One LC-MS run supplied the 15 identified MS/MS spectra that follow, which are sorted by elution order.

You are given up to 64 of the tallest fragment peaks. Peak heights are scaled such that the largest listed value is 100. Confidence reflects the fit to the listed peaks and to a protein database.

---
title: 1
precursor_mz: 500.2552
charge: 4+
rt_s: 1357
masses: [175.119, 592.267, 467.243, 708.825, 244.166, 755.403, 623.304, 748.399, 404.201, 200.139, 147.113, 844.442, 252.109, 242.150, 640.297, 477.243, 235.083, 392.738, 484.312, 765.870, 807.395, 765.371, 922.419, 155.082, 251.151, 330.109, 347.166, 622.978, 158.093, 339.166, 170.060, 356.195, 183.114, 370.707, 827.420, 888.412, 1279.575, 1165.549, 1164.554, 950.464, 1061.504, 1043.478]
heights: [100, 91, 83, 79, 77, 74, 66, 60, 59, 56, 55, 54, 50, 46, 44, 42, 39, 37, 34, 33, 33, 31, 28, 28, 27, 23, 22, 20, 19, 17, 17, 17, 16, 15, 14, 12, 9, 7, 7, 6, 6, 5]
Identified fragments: 175.119 y1 | 477.243 y4 | 592.267 y5 | 807.395 y7 | 404.201 y7++ | 922.419 y8 | 1164.554 y10 | 1279.575 y11 | 640.297 y11++ | 708.825 y12++ | 765.371 y13++ | 242.150 b2 | 356.195 b3 | 158.093 y1-NH3 | 339.166 b3-NH3 | 251.151 internal LH | 765.870 y13++ M+1 | 1165.549 y10 M+1
Candidates:
  LQNLLHDNKDSKDNTSR - 0.99
Precursor error: -0.5 ppm
Intensity explained: 44%
Precursor neutral mass: 1996.992 Da
Order not fixed by the main ion series: L1-Q2, N8-K9, S11-K12, N14-S16

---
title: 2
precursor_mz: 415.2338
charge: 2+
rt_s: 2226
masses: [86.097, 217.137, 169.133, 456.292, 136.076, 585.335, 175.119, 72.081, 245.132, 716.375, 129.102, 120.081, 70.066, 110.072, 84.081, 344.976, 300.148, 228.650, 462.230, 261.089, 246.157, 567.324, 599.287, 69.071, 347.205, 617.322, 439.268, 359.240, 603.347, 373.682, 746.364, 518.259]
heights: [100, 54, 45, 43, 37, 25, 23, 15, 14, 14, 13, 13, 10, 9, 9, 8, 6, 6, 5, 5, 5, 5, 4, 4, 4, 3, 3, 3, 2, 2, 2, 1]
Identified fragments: 175.119 y1 | 246.157 y2 | 359.240 y3 | 456.292 y4 | 228.650 y4++ | 585.335 y5 | 716.375 y6 | 245.132 b2 | 439.268 y4-NH3 | 567.324 y5-H2O | 217.137 a2 | 261.089 internal ME | 70.066 immonium P | 86.097 immonium L/I
Candidates:
  IMEPLAR - 0.99
Precursor error: +0.3 ppm
Intensity explained: 63%
Precursor neutral mass: 828.453 Da
Order not fixed by the main ion series: none

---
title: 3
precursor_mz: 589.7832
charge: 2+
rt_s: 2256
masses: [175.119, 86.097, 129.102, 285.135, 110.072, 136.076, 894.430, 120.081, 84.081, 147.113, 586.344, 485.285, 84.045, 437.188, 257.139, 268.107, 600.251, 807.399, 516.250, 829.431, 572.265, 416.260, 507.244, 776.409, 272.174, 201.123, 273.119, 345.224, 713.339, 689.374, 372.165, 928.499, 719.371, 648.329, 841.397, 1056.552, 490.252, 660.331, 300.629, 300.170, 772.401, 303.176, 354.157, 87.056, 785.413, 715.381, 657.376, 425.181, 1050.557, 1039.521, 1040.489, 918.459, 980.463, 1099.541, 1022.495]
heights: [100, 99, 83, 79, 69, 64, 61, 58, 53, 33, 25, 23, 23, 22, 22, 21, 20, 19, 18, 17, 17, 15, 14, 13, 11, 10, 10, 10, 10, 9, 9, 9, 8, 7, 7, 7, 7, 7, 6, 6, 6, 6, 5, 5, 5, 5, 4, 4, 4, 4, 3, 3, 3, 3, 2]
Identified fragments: 175.119 y1 | 416.260 y3 | 660.331 y5 | 807.399 y6 | 894.430 y7 | 516.250 y8++ | 285.135 b2 | 372.165 b3 | 507.244 y8-H2O++ | 354.157 b3-H2O | 257.139 a2 | 84.045 immonium E-H2O | 86.097 immonium L/I | 110.072 immonium H | 120.081 immonium F
Candidates:
  FHSFEDQLR - 0.99
Precursor error: +0.2 ppm
Intensity explained: 51%
Precursor neutral mass: 1177.552 Da
Order not fixed by the main ion series: E5-D6, Q7-L8

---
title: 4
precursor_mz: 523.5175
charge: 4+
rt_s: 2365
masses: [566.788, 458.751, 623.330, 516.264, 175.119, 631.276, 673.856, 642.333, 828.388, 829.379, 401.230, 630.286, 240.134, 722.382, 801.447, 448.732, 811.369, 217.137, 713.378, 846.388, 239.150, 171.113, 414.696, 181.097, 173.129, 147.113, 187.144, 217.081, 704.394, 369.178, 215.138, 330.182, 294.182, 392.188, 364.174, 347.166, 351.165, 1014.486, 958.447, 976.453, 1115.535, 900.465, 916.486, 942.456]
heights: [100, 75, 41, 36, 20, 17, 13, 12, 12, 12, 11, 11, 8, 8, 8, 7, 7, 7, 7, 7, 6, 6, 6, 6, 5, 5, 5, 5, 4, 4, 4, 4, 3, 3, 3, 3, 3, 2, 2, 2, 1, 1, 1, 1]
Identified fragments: 175.119 y1 | 330.182 y6++ | 916.486 y9 | 458.751 y9++ | 516.264 y10++ | 566.788 y11++ | 623.330 y12++ | 673.856 y13++ | 722.382 y14++ | 401.230 y3-NH3 | 642.333 y6-NH3 | 1014.486 y10-NH3 | 1115.535 y11-NH3 | 713.378 y14-H2O++ | 239.150 b2-H2O | 240.134 b2-NH3 | 369.178 b3-NH3 | 630.286 b5-H2O | 631.276 b5-NH3 | 364.174 b6-H2O++ | 828.388 b7-H2O | 829.379 b7-NH3 | 414.696 b7-H2O++ | 942.456 b8-NH3 | 187.144 internal TI-CO | 215.138 internal TI | 217.081 internal TD
Candidates:
  QKEFDPTITDGSLSGPSRR - 0.90
Precursor error: +0.8 ppm
Intensity explained: 84%
Precursor neutral mass: 2090.041 Da
Order not fixed by the main ion series: Q1-D5, G11-L13, S14-R18

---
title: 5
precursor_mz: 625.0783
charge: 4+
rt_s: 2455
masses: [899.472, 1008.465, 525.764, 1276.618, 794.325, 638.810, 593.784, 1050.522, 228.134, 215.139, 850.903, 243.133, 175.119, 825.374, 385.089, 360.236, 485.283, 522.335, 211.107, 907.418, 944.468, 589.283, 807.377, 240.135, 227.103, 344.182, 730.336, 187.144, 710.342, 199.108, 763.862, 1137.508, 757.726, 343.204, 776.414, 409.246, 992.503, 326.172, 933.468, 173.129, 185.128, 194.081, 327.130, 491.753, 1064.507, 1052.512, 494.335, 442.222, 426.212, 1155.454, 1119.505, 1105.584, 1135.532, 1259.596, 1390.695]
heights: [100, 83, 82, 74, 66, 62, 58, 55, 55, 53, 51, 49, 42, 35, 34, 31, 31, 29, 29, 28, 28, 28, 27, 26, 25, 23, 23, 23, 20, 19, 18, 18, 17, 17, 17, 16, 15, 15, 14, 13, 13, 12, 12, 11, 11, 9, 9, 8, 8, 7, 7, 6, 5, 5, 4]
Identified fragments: 710.342 y6 | 825.374 y7 | 1050.522 y9 | 525.764 y9++ | 1276.618 y11 | 638.810 y11++ | 426.212 y11+++ | 899.472 y16++ | 228.134 b2 | 1259.596 y11-NH3 | 211.107 b2-NH3 | 409.246 internal PPTL
Candidates:
  VQESQKPPTLIPEPKDSQSNFK - 0.90
Precursor error: -0.8 ppm
Intensity explained: 34%
Precursor neutral mass: 2496.284 Da
Order not fixed by the main ion series: V1-Q2, E3-K6, P7-I11, P12-E13, P14-K15, S17-K22

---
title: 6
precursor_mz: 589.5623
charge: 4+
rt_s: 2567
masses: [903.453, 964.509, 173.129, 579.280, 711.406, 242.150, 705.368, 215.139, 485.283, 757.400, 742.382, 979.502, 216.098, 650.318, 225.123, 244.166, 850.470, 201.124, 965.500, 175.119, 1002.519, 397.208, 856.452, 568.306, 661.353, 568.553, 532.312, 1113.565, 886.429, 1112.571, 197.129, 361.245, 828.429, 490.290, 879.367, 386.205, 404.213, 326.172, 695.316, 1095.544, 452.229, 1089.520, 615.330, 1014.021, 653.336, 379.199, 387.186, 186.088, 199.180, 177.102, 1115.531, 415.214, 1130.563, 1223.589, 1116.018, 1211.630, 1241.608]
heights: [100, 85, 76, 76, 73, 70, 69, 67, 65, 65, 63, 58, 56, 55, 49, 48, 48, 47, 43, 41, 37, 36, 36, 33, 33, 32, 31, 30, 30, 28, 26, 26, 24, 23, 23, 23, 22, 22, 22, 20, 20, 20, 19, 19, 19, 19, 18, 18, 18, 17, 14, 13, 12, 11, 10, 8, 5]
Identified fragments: 404.213 y3 | 532.312 y4 | 661.353 y5 | 903.453 y7 | 452.229 y7++ | 1002.519 y8 | 1130.563 y9 | 979.502 y16++ | 653.336 y16+++ | 705.368 y18+++ | 242.150 b2 | 386.205 y3-H2O | 387.186 y3-NH3 | 886.429 y7-NH3 | 1112.571 y9-H2O | 1113.565 y9-NH3 | 1241.608 y10-NH3 | 856.452 y14-H2O++ | 225.123 b2-NH3 | 485.283 internal RTVQ
Candidates:
  LQGVDLDRTVQQVNQEKQEK - 0.90
Precursor error: +0.5 ppm
Intensity explained: 37%
Precursor neutral mass: 2354.220 Da
Order not fixed by the main ion series: L1-Q2, G3-V4, D5-Q11, N14-Q15, Q18-K20

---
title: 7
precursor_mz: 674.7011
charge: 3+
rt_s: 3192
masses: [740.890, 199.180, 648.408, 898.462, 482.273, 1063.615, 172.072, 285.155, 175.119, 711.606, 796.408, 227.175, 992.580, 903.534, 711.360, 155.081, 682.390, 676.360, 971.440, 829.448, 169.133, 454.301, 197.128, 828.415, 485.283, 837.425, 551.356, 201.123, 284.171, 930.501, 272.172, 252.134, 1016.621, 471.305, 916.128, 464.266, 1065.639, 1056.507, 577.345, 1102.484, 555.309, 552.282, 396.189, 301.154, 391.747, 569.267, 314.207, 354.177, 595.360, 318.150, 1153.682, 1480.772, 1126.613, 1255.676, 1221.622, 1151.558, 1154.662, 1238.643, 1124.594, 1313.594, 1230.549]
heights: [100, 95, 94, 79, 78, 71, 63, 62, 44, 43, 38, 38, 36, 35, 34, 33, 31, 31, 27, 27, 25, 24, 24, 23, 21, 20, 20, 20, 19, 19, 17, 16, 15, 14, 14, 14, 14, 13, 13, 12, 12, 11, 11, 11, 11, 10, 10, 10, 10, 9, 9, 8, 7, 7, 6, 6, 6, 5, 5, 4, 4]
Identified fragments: 175.119 y1 | 903.534 y8 | 1016.621 y9 | 1153.682 y10 | 577.345 y10++ | 1480.772 y13 | 740.890 y13++ | 898.462 y16++ | 227.175 b2 | 314.207 b3 | 796.408 y14-H2O++ | 199.180 a2
Candidates:
  LLSVEPDDHLTVAESLKR - 0.90
Precursor error: +1.1 ppm
Intensity explained: 30%
Precursor neutral mass: 2021.081 Da
Order not fixed by the main ion series: V4-E5, P6-D8, T11-K17

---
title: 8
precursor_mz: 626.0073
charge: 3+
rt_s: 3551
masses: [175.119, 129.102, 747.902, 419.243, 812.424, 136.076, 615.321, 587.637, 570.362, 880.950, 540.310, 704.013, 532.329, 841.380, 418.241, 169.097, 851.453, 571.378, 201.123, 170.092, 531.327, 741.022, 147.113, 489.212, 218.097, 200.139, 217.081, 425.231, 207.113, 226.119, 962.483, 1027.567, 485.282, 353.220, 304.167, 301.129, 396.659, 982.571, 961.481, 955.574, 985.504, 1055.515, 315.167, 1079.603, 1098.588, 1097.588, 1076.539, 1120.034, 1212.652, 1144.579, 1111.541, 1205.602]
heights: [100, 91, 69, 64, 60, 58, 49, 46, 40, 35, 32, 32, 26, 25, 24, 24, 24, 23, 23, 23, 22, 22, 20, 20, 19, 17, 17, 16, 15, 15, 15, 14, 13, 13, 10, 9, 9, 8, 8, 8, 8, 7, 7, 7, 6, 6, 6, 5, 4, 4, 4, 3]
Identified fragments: 175.119 y1 | 304.167 y2 | 226.119 y3++ | 425.231 y6++ | 1027.567 b9 | 851.453 b14++ | 961.481 y7-NH3
Candidates:
  FAERPALLELERFER - 0.90
Precursor error: -0.1 ppm
Intensity explained: 15%
Precursor neutral mass: 1875.000 Da
Order not fixed by the main ion series: F1-E9, L10-R12

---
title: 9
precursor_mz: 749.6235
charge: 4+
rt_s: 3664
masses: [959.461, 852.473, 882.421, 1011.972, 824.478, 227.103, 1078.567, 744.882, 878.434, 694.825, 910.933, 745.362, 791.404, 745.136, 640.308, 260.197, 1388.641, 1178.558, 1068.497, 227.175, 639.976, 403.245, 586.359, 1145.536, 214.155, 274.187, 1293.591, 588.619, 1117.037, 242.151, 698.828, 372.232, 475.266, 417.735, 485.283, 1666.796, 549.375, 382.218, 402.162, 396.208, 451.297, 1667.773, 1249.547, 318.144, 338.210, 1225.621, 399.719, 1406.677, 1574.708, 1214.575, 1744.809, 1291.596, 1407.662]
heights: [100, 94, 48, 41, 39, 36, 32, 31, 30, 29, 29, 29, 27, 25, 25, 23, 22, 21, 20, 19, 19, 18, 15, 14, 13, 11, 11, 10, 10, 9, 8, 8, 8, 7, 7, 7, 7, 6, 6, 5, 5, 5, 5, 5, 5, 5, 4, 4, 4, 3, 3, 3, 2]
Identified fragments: 791.404 y6 | 396.208 y6++ | 878.434 y7 | 1178.558 y9 | 1293.591 y10 | 1406.677 y11 | 1666.796 y13 | 882.421 y14++ | 588.619 y14+++ | 910.933 y15++ | 959.461 y16++ | 639.976 y16+++ | 403.245 b3 | 852.473 b8 | 475.266 b9++ | 1078.567 b10 | 382.218 b7-H2O++ | 417.735 b8-H2O++ | 824.478 a8 | 745.362 parent-NH3++++ | 214.155 internal LQ-CO | 227.103 internal PE | 242.151 internal LQ | 640.308 y16+++ M+1
Candidates:
  FVRPPPSAPEPGPPYLDHYSPYLQDR - 0.90
Precursor error: -0.5 ppm
Intensity explained: 64%
Precursor neutral mass: 2994.465 Da
Order not fixed by the main ion series: F1-R3, P4-A8, P14-Y15, H18-Y19, P21-R26

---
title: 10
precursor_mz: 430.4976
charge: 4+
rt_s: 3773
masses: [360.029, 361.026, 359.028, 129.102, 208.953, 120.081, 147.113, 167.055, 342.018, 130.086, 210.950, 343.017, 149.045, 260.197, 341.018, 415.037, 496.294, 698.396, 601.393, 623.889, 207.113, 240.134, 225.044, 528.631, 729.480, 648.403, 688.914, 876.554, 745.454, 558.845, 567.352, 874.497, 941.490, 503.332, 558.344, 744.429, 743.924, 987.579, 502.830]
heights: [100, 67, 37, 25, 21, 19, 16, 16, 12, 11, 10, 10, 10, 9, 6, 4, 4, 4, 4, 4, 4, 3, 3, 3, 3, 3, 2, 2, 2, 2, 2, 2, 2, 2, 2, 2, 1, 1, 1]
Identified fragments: 147.113 y1 | 260.197 y2 | 601.393 y5 | 729.480 y6 | 876.554 y7 | 502.830 y8++ | 567.352 y9++ | 623.889 y10++ | 129.102 y1-H2O | 130.086 y1-NH3 | 558.344 y9-H2O++ | 558.845 y9-NH3++ | 743.924 y12-NH3++ | 120.081 immonium F | 503.332 y8++ M+1 | 744.429 y12-NH3++ M+1
Candidates:
  TNQELEKFKDLLLK - 0.99
Precursor error: -0.1 ppm
Intensity explained: 24%
Precursor neutral mass: 1717.961 Da
Order not fixed by the main ion series: T1-E4, D10-L12

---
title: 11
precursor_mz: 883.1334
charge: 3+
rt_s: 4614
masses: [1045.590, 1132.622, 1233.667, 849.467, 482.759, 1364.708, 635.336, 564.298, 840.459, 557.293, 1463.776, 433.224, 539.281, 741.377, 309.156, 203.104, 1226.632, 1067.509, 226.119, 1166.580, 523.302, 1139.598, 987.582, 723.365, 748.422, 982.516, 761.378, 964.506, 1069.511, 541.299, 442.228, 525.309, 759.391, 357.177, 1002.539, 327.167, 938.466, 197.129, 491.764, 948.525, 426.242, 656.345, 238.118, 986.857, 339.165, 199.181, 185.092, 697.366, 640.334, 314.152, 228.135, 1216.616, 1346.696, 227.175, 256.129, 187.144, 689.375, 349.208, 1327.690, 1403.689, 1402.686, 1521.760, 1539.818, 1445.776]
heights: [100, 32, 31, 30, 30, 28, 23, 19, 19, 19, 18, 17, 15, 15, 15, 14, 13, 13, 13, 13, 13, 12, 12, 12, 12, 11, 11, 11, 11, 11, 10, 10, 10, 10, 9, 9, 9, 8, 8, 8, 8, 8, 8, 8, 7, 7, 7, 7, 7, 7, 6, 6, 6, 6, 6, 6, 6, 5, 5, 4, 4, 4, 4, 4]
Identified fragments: 349.208 y3 | 564.298 y5 | 635.336 y6 | 748.422 y7 | 849.467 y8 | 1045.590 y10 | 523.302 y10++ | 1132.622 y11 | 1233.667 y12 | 1364.708 y13 | 1463.776 y14 | 203.104 b2 | 759.391 b8 | 1346.696 y13-H2O | 1445.776 y14-H2O | 185.092 b2-H2O | 741.377 b8-H2O | 197.129 internal PV | 226.119 internal PQ | 238.118 internal PSA-H2O | 256.129 internal PSA | 309.156 internal PQT-H2O | 327.167 internal PQT | 357.177 internal TPSA | 557.293 internal PSATSL | 656.345 internal PQTVVM
Candidates:
  TTPSATSLPQTVVMTSPVTLASQTTK - 0.99
Precursor error: -0.1 ppm
Intensity explained: 56%
Precursor neutral mass: 2646.378 Da
Order not fixed by the main ion series: P3-L8, P9-V12, P17-V18, S22-Q23, T24-K26

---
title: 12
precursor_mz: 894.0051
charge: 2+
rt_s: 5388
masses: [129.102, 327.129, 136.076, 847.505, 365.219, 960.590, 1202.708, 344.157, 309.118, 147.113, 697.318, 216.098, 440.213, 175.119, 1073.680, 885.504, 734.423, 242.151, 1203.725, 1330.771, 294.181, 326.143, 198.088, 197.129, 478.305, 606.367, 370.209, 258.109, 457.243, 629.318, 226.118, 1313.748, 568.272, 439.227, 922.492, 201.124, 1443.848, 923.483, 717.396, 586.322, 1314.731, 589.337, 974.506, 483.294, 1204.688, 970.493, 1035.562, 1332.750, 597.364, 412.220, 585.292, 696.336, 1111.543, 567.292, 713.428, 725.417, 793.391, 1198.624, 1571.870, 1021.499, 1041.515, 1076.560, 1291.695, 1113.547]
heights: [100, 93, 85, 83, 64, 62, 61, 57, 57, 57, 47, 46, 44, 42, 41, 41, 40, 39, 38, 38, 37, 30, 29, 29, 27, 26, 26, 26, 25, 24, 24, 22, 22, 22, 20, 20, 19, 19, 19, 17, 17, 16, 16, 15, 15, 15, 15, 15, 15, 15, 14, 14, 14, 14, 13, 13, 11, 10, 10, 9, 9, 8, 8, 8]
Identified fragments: 147.113 y1 | 294.181 y2 | 365.219 y3 | 478.305 y4 | 606.367 y5 | 734.423 y6 | 847.505 y7 | 960.590 y8 | 1073.680 y9 | 1202.708 y10 | 1330.771 y11 | 1443.848 y12 | 216.098 b2 | 344.157 b3 | 457.243 b4 | 585.292 b5 | 129.102 y1-H2O | 589.337 y5-NH3 | 717.396 y6-NH3 | 1313.748 y11-NH3 | 713.428 y12-H2O++ | 198.088 b2-H2O | 326.143 b3-H2O | 327.129 b3-NH3 | 439.227 b4-H2O | 440.213 b4-NH3 | 567.292 b5-H2O | 568.272 b5-NH3 | 696.336 b6-H2O | 697.318 b6-NH3 | 922.492 b8-H2O | 923.483 b8-NH3 | 1291.695 b11-H2O | 885.504 parent-NH3++ | 242.151 internal QL | 258.109 internal QE | 370.209 internal QLQ | 483.294 internal ILQQ
Candidates:
  QSQLQELILQQIAFK - 0.99
Precursor error: -1.8 ppm
Intensity explained: 71%
Precursor neutral mass: 1785.996 Da
Order not fixed by the main ion series: Q1-S2

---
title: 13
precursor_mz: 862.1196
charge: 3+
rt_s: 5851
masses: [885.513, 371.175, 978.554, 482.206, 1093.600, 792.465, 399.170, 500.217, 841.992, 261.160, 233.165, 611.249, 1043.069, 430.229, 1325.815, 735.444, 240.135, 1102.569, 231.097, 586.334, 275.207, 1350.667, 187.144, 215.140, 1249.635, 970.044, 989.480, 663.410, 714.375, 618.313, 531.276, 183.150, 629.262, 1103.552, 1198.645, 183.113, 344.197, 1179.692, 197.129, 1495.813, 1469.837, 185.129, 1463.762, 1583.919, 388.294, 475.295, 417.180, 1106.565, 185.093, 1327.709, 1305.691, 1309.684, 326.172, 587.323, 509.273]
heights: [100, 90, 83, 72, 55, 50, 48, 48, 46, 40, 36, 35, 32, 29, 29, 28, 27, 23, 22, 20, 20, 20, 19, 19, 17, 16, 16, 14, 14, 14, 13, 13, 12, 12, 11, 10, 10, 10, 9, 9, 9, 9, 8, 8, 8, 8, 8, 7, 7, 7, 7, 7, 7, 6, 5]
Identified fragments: 275.207 y2 | 388.294 y3 | 1325.815 y11 | 663.410 y11++ | 735.444 y13++ | 1583.919 y14 | 792.465 y14++ | 841.992 y15++ | 885.513 y16++ | 978.554 y17++ | 1043.069 y18++ | 1093.600 y19++ | 399.170 b4 | 500.217 b5 | 629.262 b6 | 970.044 y17-NH3++ | 482.206 b5-H2O | 611.249 b6-H2O | 371.175 a4 | 185.093 internal SP | 187.144 internal TL-CO | 197.129 internal TL-H2O | 215.140 internal TL | 231.097 internal TE | 326.172 internal PID | 417.180 internal TEW
Candidates:
  [-17.0265]-QMGVTEWSVNGSPIDTLREILKK - 0.90
Precursor error: +0.1 ppm
Intensity explained: 68%
Precursor neutral mass: 2583.337 Da
Order not fixed by the main ion series: Q1-V4, G11-S12, P13-I20

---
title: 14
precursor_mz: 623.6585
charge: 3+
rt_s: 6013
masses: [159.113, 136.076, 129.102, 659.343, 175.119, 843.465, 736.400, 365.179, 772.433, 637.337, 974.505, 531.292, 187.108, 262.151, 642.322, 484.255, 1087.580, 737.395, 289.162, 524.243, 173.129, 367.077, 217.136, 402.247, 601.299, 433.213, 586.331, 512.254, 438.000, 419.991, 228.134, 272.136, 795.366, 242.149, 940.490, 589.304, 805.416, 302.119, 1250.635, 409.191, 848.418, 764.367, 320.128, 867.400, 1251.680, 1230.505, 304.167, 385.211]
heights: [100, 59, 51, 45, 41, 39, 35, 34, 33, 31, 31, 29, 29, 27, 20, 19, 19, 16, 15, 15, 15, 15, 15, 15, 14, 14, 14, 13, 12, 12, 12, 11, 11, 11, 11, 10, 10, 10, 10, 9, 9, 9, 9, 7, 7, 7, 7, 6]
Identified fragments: 175.119 y1 | 289.162 y2 | 402.247 y3 | 531.292 y4 | 659.343 y5 | 772.433 y6 | 843.465 y7 | 974.505 y8 | 1087.580 y9 | 1250.635 y10 | 187.108 b2 | 272.136 y2-NH3 | 642.322 y5-NH3 | 601.299 b6-H2O | 764.367 b7-H2O | 159.113 a2 | 228.134 internal LN | 242.149 internal LQ | 302.119 internal STM-H2O | 320.128 internal STM | 433.213 internal STML | 136.076 immonium Y
Candidates:
  SVSTMLYLMALQELNR - 0.99
Precursor error: +0.0 ppm
Intensity explained: 58%
Precursor neutral mass: 1867.954 Da
Order not fixed by the main ion series: S1-V2, S3-L6

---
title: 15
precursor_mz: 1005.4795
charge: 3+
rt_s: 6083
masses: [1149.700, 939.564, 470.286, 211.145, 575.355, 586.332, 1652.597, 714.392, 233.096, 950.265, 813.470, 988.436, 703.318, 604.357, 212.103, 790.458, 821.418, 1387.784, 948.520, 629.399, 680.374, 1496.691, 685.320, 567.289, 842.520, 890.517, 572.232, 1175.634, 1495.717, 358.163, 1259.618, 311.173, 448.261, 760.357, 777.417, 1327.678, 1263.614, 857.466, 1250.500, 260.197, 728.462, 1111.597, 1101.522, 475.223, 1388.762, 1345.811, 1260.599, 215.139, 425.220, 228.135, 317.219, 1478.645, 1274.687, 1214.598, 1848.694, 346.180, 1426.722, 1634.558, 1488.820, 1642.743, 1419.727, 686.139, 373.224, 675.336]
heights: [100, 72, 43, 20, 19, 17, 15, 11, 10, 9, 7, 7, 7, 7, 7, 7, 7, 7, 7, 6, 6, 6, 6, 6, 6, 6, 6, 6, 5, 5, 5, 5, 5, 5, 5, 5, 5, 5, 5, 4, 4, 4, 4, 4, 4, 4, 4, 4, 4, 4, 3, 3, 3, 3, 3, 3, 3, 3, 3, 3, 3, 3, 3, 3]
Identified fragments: 260.197 y2 | 317.219 y3 | 448.261 y4 | 604.357 y6 | 790.458 y8 | 948.520 y10 | 1495.717 y15 | 1642.743 y16 | 1478.645 y15-NH3 | 228.135 a3
Candidates:
  ASPGNLSQFEDILFGNNDM[+15.9949]SASVGVMGIK - 0.90
Precursor error: +0.2 ppm
Intensity explained: 8%
Precursor neutral mass: 3013.417 Da
Order not fixed by the main ion series: A1-L13, G15-M19, S20-A21, S22-V23, G24-V25, I28-K29
Probably mixed in: TMLEDLGM[+15.9949]DDEGDDDPVPLPNVNAAILK/3 at m/z 1005.14, with 233.096 b2 | 346.180 b3 | 475.223 b4 | 629.399 y6 | 760.357 b7 | 939.564 y9 | 1149.700 y11

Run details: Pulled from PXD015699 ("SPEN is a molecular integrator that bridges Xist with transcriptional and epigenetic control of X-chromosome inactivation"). Sample origin: Mus musculus. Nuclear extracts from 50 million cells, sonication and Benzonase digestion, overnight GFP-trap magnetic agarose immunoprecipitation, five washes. Sample details: material: nuclear extract; extract: GFP-trap immunoprecipitate. Proteins were subjected to digestion with trypsin. The instrument in this experiment was Q Exactive HF-X; ions were fragmented by HCD.